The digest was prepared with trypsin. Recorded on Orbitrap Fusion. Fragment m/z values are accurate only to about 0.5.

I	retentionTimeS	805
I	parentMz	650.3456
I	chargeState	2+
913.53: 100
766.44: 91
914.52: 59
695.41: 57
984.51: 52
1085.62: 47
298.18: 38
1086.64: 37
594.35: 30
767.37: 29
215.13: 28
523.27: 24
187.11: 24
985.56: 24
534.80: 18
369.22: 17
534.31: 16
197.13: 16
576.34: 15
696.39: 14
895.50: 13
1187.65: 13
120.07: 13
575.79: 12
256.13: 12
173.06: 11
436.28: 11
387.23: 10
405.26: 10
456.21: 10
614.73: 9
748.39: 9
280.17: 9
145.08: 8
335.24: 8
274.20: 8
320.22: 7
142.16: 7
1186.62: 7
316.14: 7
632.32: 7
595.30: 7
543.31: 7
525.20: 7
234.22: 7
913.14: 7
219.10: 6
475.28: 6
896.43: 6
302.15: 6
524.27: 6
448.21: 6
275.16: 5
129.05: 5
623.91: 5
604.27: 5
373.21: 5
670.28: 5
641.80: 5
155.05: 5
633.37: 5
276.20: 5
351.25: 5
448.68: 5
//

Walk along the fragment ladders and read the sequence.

The neutral mass is 1298.677 Da for the 2+ precursor at m/z 650.3456.

y series, reading in from the C-terminus, initial value water plus a proton (19.018):
y2 234.22: +215.20 = tentatively K/Q + S, or N + T, order unknown
y3 335.24: +101.02 = T
y4 436.28: +101.04 = T
y5 523.27: +86.99 = S
y6 594.35: +71.08 = A
y7 695.41: +101.06 = T
y8 766.44: +71.03 = A
y9 913.53: +147.09 = F
y10 984.51: +70.98 = A
y11 1085.62: +101.11 = T
y12 1186.62: +101.00 = T
Last y -> MH+ (whole peptide): 113.06 = L/I

b series, read from the N-terminus, starting from a proton (1.007):
b2 215.13: +214.12 = tentatively D + V, or L/I + T, order unknown
b3 316.14: +101.01 = T
b4 387.23: +71.09 = A
b5 534.31: +147.08 = F

That gives LTTAFATASTT[215.20]; these steps do not settle the rest. Read L as L or I.

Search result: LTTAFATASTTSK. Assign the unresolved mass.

- SK: calculated 215.127, observed 215.20
Whole peptide: calculated 1298.672 Da, measured 1298.677.

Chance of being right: 99%
Annotation: 234.22 y2 +SK | 335.24 y3 +T | 436.28 y4 +T | 523.27 y5 +S | 594.35 y6 +A | 695.41 y7 +T | 766.44 y8 +A | 913.53 y9 +F | 984.51 y10 +A | 1085.62 y11 +T | 543.31 y11(2+) | 1186.62 y12 +T | 215.13 b2 +LT | 316.14 b3 +T | 387.23 b4 +A | 534.31 b5 +F | 129.05 y1-18 | 576.34 y6-18 | 748.39 y8-18 | 895.50 y9-18 | 197.13 b2-18 | 369.22 b4-18 | 187.11 a2 | 120.07 imm F | 524.27 y5 isotope | 595.30 y6 isotope | 696.39 y7 isotope | 767.37 y8 isotope | 914.52 y9 isotope | 985.56 y10 isotope | 1086.64 y11 isotope